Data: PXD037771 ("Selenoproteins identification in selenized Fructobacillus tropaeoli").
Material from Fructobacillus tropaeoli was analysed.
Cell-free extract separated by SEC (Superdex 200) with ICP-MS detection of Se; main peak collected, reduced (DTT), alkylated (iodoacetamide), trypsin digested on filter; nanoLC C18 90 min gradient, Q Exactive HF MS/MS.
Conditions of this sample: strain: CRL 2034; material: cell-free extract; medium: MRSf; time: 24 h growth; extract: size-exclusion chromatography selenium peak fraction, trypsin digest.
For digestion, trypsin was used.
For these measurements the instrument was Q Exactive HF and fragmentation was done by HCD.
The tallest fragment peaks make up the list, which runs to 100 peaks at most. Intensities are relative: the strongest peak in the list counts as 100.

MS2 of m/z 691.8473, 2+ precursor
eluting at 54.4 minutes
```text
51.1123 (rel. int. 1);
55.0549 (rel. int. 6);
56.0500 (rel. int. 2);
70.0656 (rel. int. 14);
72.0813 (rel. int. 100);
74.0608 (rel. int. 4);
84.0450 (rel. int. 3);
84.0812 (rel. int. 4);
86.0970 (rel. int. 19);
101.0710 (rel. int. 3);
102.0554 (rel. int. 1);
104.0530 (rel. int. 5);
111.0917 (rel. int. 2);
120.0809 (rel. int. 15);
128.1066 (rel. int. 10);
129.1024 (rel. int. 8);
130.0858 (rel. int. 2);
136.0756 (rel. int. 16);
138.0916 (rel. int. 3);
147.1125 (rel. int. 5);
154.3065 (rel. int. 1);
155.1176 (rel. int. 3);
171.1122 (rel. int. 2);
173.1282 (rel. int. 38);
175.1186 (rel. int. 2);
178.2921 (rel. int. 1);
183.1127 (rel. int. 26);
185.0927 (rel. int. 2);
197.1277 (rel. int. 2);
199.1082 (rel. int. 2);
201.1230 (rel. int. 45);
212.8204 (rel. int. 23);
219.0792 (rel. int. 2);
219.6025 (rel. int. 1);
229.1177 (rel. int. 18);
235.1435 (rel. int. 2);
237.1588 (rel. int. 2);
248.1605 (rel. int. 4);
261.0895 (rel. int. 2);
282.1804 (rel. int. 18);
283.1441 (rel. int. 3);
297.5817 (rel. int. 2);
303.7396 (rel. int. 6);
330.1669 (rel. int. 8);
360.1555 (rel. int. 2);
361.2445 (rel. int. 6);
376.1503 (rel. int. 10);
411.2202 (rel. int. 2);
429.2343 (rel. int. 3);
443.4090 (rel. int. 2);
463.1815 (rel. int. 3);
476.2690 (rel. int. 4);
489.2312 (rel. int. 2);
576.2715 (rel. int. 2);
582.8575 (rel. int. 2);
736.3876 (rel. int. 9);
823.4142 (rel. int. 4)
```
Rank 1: VTVEMSPYDLTK
How sure: 0.99
Modifications: none
Chemical formula: C61H99N13O21S
Error: +0.1 ppm
Intensity explained: 80%
Bonds covered: 8 of 11
From protein: Translation initiation factor IF-1 (infA, A0A3F3H001)
Position in protein: 52-63
Order taken from the database: V1-T2, V3-E4, P7-Y8
Labelled peaks:
  72.0813 imm(V)
  201.1230 b2
  173.1282 a2
  183.1127 b2-H2O
  86.0970 imm(L/I)
  282.1804 b3-H2O
  229.1177 internal VE
  136.0756 imm(Y)
  70.0656 imm(P)
  376.1503 internal PYD
  736.3876 y6
  129.1024 y1-H2O
  330.1669 internal TVE
  361.2445 y3
  147.1125 y1
  104.0530 imm(M)
  476.2690 y4
  74.0608 imm(T)
  84.0812 imm(K-NH3)
  248.1605 y2
  823.4142 y7
  463.1815 internal SPYD
  429.2343 b4
  84.0450 imm(E-H2O)
  489.2312 internal PYDL
  130.0858 y1-NH3
  360.1555 internal VEM
  185.0927 internal SP
  411.2202 b4-H2O
  219.0792 internal MS
  261.0895 internal EM
  102.0554 imm(E)